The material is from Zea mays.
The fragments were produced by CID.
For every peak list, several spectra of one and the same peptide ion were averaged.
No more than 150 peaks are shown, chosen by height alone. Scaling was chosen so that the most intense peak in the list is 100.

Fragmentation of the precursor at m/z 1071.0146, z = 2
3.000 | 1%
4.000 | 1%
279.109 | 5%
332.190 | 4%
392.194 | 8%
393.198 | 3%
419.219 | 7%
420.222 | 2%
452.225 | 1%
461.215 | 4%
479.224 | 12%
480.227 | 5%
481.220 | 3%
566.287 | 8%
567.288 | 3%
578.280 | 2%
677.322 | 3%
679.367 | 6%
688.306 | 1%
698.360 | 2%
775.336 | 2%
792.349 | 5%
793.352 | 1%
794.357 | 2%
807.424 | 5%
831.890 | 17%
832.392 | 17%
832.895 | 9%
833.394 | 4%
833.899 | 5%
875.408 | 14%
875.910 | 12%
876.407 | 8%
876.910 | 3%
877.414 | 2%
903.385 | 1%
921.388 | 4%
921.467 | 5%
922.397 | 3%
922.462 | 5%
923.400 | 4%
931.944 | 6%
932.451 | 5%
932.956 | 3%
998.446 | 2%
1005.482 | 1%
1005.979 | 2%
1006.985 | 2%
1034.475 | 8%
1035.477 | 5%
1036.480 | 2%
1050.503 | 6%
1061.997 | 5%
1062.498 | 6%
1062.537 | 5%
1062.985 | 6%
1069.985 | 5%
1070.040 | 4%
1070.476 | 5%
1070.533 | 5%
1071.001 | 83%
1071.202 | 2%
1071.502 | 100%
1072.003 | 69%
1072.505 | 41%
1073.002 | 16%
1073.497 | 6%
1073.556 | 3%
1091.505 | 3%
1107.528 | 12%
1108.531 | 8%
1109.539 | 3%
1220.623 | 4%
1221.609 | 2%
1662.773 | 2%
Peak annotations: b2 279.109, y3 332.190, b3 392.194, b3 isotope 393.198, y4 419.219, y4 isotope 420.222, b4-H2O 461.215, b4 479.224, b4 isotope 480.227, y5 566.287, y5 isotope 567.288, b6 677.322, y6 679.367, b7 792.349, b7 isotope 793.352, y7 807.424, y15++ 831.890, y15++ isotope 832.392, y15++ 2nd isotope 832.895, y15++ 3rd isotope 833.394, y16++ 875.408, y16++ isotope 875.910, y16++ 2nd isotope 876.407, y16++ 3rd isotope 876.910, b8-H2O 903.385, b8 921.388, y8 921.467, b8 isotope 922.397, y8 isotope 922.462, y17++ 931.944, y17++ isotope 932.451, y17++ 2nd isotope 932.956, y18++ 1005.482, y18++ isotope 1005.979, b9 1034.475, b9 isotope 1035.477, b9 2nd isotope 1036.480, y9 1050.503, precursor-H2O++ 1061.997, precursor-H2O++ isotope 1062.498, precursor-H2O++ 2nd isotope 1062.985, precursor++ 1071.001, precursor++ isotope 1071.502, precursor++ 2nd isotope 1072.003, precursor++ 3rd isotope 1072.505, b10 1091.505, y10 1107.528, y10 isotope 1108.531, y10 2nd isotope 1109.539, y11 1220.623, y11 isotope 1221.609, y15 1662.773
Putative IDs:
1. MFLSPTDEIGENQLFSGQK	0.99
Theoretical neutral mass: 2140.0147 Da
Intensity explained: 88%
Order taken from the database: P5-T6, G17-K19